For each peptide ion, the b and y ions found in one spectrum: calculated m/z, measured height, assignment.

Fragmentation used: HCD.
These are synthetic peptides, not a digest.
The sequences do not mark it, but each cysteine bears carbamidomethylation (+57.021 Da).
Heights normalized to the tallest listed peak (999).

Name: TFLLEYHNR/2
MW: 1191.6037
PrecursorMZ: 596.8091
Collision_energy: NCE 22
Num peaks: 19
175.119 46 y1+
249.123 890 b2+
289.162 195 y2+
359.667 20 y5++
362.207 645 b3+
416.209 168 y6++
426.221 229 y3+
472.751 999 y7++
475.292 147 b4+
546.285 187 y8++
589.284 573 y4+
604.334 102 b5+
718.327 651 y5+
767.397 34 b6+
831.411 619 y6+
904.456 71 b7+
944.495 465 y7+
1018.499 29 b8+
1091.563 5 y8+

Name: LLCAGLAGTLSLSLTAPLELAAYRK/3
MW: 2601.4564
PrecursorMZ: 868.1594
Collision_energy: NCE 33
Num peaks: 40
147.113 22 y1+
227.175 198 b2+
303.214 34 y2+
387.206 156 b3+
458.243 32 b4+
466.277 74 y3+
515.265 86 b5+
530.811 108 y9++
537.314 95 y4+
566.330 65 y10++
608.352 121 y5+
616.854 23 y11++
628.349 59 b6+
673.396 17 y12++
699.386 36 b7+
716.912 25 y13++
721.436 153 y6+
756.407 25 b8+
773.454 28 y14++
816.970 21 y15++
850.478 105 y7+
857.455 23 b9+
873.512 35 y16++
924.035 17 y17++
952.546 93 y18++
963.562 58 y8+
970.539 17 b10+
988.065 56 y19++
1044.607 43 y20++
1060.615 999 y9+
1073.118 35 y21++
1108.636 49 y22++
1131.652 343 y10+
1188.651 59 y23++
1232.700 479 y11+
1345.784 161 y12+
1432.816 334 y13+
1545.900 88 y14+
1632.932 114 y15+
1746.016 23 y16+

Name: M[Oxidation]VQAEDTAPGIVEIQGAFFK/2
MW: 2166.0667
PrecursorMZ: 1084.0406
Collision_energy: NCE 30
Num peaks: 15
247.111 259 b2+
294.181 90 y2+
375.170 583 b3+
441.250 82 y3+
446.207 207 b4+
569.308 254 y5+
575.249 69 b5+
697.367 168 y6+
791.324 91 b7+
810.451 105 y7+
862.361 71 b8+
939.493 131 y8+
1038.562 232 y9+
1305.720 999 y12+
1376.757 183 y13+

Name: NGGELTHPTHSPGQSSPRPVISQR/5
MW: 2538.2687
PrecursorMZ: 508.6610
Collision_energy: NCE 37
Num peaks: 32
172.072 55 b2+
175.119 177 y1+
195.608 4 y3++
229.093 10 b3+
303.178 45 y2+
318.194 10 y8+++
350.211 14 y6++
390.210 246 y3+
428.262 11 y7++
429.202 12 b13+++
470.260 195 y13+++
476.788 533 y8++
499.271 19 y14+++
503.294 70 y4+
520.304 203 y9++
544.957 101 y15+++
563.820 687 y10++
578.640 34 y16+++
602.362 26 y5+
610.990 152 y17+++
614.294 25 b18+++
627.849 256 y11++
643.300 34 b13++
656.360 688 y12++
690.359 24 y19+++
699.415 289 y6+
704.886 999 y13++
728.054 11 y20+++
748.402 351 y14++
816.932 99 y15++
867.456 68 y16++
915.982 192 y17++